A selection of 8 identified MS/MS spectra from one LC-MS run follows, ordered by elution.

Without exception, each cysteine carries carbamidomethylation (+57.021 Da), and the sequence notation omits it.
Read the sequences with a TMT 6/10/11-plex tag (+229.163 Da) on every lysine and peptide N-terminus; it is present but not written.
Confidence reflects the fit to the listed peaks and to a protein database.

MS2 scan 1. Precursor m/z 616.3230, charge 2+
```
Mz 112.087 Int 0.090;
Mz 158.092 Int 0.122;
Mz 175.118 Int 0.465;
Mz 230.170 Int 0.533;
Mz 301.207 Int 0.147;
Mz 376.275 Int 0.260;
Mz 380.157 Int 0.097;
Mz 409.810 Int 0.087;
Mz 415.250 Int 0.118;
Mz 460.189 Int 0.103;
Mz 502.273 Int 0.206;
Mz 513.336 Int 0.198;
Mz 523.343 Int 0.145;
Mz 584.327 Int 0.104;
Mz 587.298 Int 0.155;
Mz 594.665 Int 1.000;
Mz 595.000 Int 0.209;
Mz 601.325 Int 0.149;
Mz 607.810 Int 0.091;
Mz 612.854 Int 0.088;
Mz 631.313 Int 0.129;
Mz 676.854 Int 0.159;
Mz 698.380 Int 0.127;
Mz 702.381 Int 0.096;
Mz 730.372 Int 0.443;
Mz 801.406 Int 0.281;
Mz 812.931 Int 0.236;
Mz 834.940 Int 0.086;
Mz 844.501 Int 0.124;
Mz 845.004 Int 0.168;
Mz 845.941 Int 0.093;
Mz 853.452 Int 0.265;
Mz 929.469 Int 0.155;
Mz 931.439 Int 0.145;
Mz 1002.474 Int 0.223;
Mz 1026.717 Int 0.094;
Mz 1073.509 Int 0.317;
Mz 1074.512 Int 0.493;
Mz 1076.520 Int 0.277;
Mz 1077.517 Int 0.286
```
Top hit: ANWEAQQR
Conf.: 0.99
Mods: only the fixed ones
Fragment assignments: immonium R-NH3 at 112.087, y1-NH3 at 158.092, y1 at 175.118, tag ion at 230.170, b1 at 301.207, b2 at 415.250, y4 at 502.273, b3 at 601.325, p-NH3^2+ at 607.810, y5 at 631.313, a4 at 702.381, b4 at 730.372, b5 at 801.406, b6 at 929.469, y7 at 931.439

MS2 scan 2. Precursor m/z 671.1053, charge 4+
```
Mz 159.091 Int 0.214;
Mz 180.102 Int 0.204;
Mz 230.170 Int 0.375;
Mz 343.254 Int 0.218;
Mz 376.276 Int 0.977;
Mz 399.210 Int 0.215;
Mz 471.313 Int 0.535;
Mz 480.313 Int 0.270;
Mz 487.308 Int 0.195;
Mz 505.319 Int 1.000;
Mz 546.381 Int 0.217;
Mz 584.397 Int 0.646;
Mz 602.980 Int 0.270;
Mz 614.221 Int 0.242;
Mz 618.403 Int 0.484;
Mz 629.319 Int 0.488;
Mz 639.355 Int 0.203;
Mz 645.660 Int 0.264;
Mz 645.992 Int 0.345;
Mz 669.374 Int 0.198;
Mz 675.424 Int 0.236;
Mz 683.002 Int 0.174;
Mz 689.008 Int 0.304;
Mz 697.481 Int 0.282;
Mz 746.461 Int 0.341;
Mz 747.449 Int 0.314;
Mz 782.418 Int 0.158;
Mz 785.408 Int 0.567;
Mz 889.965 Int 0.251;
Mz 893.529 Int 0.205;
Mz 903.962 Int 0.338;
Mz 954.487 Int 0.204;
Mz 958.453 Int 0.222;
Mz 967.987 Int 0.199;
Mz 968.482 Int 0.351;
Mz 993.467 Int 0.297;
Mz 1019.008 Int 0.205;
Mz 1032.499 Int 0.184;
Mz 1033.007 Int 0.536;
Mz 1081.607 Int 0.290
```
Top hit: LQLLCGEHRPENEEELEK
Conf.: 0.90
Mods: only the fixed ones
Fragment assignments: tag ion at 230.170, b1 at 343.254, y1 at 376.276, b2 at 471.313, y2-H2O at 487.308, y2 at 505.319, b3 at 584.397, y3 at 618.403, b14^3+ at 645.660, b14^3+ 13C at 645.992, b4 at 697.481, y4 at 747.449, b14^2+ at 967.987, b14^2+ 13C at 968.482, b15^2+ at 1032.499

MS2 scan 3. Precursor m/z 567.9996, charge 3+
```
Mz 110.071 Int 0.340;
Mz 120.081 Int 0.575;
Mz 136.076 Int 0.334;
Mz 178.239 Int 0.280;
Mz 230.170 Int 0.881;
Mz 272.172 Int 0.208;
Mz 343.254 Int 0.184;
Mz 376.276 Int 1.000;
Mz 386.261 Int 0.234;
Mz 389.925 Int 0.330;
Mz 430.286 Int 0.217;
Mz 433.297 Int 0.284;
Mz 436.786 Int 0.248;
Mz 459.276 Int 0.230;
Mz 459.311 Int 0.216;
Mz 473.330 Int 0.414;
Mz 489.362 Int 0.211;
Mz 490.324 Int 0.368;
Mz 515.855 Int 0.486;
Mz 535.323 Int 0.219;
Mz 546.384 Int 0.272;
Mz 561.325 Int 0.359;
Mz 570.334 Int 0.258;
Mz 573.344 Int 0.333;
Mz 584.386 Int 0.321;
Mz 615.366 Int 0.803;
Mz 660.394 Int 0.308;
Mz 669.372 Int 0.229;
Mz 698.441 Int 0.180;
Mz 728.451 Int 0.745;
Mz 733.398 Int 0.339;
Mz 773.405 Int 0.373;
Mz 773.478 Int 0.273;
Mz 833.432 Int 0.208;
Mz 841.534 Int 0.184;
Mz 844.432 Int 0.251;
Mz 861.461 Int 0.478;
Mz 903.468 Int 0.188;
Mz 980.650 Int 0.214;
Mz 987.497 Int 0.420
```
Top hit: TQVGLIQYANIPR
Conf.: 0.99
Mods: only the fixed ones
Fragment assignments: immonium Y at 136.076, tag ion at 230.170, y2 at 272.172, b2 at 459.276, y5 at 570.334, b4 at 615.366, b5 at 728.451, y6 at 733.398, b6 at 841.534, y7-NH3 at 844.432, y7 at 861.461

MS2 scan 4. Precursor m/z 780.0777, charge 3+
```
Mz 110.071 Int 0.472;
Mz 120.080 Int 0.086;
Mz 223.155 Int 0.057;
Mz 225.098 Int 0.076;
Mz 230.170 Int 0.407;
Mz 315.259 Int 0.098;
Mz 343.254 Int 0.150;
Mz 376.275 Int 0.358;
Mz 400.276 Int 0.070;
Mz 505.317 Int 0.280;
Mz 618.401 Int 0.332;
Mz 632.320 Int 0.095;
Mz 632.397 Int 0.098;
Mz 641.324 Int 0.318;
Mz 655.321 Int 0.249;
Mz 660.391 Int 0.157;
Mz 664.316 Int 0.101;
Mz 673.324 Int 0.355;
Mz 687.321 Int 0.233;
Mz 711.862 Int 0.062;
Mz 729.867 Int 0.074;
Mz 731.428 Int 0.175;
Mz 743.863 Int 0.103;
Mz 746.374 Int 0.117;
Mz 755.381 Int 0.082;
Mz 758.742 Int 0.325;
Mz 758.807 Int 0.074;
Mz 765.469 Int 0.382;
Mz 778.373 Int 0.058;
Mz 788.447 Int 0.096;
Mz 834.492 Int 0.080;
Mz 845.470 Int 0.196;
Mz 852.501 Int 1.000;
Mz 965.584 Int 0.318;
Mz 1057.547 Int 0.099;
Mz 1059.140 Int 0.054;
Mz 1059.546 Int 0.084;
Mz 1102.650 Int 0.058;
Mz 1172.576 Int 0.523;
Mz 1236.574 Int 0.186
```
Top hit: LGPYAGGM(ox)EDHLSFLEK
Conf.: 0.99
Mods: oxidation on M8
Fragment assignments: immonium H at 110.071, immonium F at 120.080, tag ion at 230.170, a1 at 315.259, b1 at 343.254, y1 at 376.275, b2 at 400.276, y2 at 505.317, y3 at 618.401, a4 at 632.397, b4 at 660.391, b11^2+ at 687.321, b5 at 731.428, b12^2+ at 743.863, p-CH4SO^3+ at 758.742, y4 at 765.469, b13-H2O^2+ at 778.373, b6 at 788.447, y5-H2O at 834.492, b7 at 845.470, y5 at 852.501, y6 at 965.584, b9-CH4SO at 1057.547, y7 at 1102.650, b10-CH4SO at 1172.576, b10 at 1236.574

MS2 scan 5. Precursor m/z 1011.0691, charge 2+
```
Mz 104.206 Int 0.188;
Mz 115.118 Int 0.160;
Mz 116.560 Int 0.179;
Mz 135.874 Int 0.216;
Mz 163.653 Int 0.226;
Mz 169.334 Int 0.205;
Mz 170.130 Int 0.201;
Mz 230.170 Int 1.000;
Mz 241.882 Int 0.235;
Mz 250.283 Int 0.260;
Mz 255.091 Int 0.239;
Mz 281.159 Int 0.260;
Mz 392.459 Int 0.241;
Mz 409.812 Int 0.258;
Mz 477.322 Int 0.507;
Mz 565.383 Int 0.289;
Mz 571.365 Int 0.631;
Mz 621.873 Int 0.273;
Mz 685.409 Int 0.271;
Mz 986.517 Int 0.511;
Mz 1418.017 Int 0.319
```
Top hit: LLDNWDTLGSTVTK
Conf.: 0.90
Mods: only the fixed ones
Fragment assignments: tag ion at 230.170, y2 at 477.322, b3 at 571.365, b4 at 685.409, b6 at 986.517

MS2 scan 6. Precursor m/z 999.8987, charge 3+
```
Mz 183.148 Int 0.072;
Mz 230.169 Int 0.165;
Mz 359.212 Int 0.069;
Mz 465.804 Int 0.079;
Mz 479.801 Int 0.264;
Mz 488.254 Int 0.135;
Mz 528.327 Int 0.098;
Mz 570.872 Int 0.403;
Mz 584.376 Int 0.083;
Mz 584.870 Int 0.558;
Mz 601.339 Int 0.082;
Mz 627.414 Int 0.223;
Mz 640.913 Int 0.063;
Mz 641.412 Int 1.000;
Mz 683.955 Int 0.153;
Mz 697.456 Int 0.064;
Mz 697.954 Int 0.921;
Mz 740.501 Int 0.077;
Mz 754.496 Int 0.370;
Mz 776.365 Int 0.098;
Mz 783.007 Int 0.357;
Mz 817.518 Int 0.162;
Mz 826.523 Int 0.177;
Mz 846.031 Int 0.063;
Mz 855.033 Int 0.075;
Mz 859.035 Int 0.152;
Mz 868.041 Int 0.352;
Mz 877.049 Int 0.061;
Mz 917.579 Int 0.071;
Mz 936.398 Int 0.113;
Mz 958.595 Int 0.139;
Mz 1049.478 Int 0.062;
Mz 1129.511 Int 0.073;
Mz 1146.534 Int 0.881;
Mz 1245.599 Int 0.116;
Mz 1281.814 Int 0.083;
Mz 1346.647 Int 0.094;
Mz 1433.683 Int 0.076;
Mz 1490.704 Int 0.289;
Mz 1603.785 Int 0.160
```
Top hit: EEIKPILLLGSTVPLCSAQWER
Conf.: 0.99
Mods: only the fixed ones
Fragment assignments: tag ion at 230.169, b1 at 359.212, b4^2+ at 479.801, b2 at 488.254, b5^2+ at 528.327, b6^2+ at 584.870, b3 at 601.339, b7^2+ at 641.412, b8^2+ at 697.954, b9^2+ at 754.496, y6 at 776.365, b10^2+ at 783.007, b11-H2O^2+ at 817.518, b11^2+ at 826.523, b12-H2O^2+ at 868.041, b12^2+ at 877.049, b13-H2O^2+ at 917.579, y7 at 936.398, b4 at 958.595, y8 at 1049.478, y9-NH3 at 1129.511, y9 at 1146.534, y10 at 1245.599, b7 at 1281.814, y11 at 1346.647, y12 at 1433.683, y13 at 1490.704, y14 at 1603.785

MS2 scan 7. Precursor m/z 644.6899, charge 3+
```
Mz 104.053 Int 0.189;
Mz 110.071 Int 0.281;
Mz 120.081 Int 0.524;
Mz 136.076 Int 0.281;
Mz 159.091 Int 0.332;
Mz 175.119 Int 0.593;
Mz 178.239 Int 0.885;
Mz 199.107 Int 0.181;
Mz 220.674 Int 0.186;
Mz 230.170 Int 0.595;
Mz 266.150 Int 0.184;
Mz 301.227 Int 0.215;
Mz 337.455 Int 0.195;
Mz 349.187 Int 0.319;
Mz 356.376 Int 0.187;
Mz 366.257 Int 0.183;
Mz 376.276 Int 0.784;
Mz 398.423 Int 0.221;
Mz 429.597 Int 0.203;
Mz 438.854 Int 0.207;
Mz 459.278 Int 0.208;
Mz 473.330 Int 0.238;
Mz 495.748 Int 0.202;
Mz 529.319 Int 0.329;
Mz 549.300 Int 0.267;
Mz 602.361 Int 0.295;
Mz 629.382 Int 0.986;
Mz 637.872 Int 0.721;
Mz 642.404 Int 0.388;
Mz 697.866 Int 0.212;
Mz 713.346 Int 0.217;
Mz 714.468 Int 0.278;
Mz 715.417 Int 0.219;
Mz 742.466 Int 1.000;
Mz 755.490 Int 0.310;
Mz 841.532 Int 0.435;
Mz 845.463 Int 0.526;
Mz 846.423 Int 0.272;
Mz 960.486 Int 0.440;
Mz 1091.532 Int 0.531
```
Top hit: TQLGLVMDGWNSLIR
Conf.: 0.99
Mods: only the fixed ones
Fragment assignments: immonium M at 104.053, immonium W at 159.091, y1 at 175.119, tag ion at 230.170, b2 at 459.278, y5 at 602.361, b4 at 629.382, a5 at 714.468, b5 at 742.466, b6 at 841.532, y7 at 845.463, y8 at 960.486, y9 at 1091.532

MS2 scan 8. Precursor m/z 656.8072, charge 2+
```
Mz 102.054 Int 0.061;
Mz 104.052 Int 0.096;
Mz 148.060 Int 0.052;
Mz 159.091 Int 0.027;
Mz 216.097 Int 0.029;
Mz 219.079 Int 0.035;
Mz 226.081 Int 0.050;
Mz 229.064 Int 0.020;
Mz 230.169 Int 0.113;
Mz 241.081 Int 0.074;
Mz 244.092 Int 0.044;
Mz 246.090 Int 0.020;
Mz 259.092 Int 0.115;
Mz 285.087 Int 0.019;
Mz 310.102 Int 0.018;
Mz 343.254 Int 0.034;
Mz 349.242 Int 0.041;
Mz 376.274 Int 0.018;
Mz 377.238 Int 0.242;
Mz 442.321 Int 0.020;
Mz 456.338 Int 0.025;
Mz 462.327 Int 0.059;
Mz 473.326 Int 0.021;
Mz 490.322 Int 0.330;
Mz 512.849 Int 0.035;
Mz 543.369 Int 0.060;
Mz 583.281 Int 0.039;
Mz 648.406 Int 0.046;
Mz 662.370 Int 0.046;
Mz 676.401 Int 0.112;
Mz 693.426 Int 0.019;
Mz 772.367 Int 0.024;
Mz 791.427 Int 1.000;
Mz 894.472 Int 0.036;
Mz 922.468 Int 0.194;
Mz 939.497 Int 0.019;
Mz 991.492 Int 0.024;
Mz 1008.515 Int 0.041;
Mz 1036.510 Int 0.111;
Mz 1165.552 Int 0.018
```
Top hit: FIWDMNEE
Conf.: 0.99
Mods: only the fixed ones
Fragment assignments: immonium E at 102.054, immonium M at 104.052, y1 at 148.060, immonium W at 159.091, internal-NE-CO at 216.097, internal-NE-H2O at 226.081, tag ion at 230.169, internal-NE at 244.092, internal-MN at 246.090, y2-H2O at 259.092, a1 at 349.242, b1 at 377.238, a2 at 462.327, b2 at 490.322, a3 at 648.406, b3 at 676.401, b4 at 791.427, a5 at 894.472, b5 at 922.468, a6 at 1008.515, b6 at 1036.510, b7 at 1165.552

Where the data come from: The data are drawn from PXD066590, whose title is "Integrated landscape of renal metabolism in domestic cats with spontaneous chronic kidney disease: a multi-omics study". The specimen is from Felis catus. Sample conditions: material: kidney medulla. enzyme=trypsin. Instrument = Orbitrap Fusion Lumos.